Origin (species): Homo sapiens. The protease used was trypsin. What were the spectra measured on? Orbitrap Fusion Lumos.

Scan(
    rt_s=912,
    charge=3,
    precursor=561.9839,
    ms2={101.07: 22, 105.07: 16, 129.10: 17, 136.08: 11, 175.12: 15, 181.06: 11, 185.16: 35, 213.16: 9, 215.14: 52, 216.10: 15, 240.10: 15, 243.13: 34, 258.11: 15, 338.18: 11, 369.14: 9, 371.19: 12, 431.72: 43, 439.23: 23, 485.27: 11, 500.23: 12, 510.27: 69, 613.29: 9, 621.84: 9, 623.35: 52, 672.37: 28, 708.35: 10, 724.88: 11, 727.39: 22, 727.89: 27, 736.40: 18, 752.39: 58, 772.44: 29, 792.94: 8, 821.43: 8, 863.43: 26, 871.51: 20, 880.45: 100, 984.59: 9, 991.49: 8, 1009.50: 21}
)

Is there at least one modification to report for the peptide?
Modifications to report: none.

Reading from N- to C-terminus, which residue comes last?
Arginine, written R.

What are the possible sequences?
VLQTEELVVNKQQR
ID confidence: confident, 99%

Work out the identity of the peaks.
y1 +R at 175.12 | y6 at 772.44 | y7 +V at 871.51 | y8 +L at 984.59 | y10(2+) +EE at 621.84 | y11(2+) +T at 672.37 | y12(2+) +Q at 736.40 | y13(2+) +L at 792.94 | b2 +VL at 213.16 | y12-18(2+) at 727.39 | y12-17(2+) at 727.89 | a2 at 185.16 | Q immonium at 101.07

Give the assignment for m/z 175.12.
The peak at m/z 175.12 is y1: the last residue (R), charge 1+.

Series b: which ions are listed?
b2.

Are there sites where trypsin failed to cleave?
Cleavage was missed after K11, for a total of 1.

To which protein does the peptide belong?
Semenogelin-2 (SEMG2, Q02383), residues 195 to 208.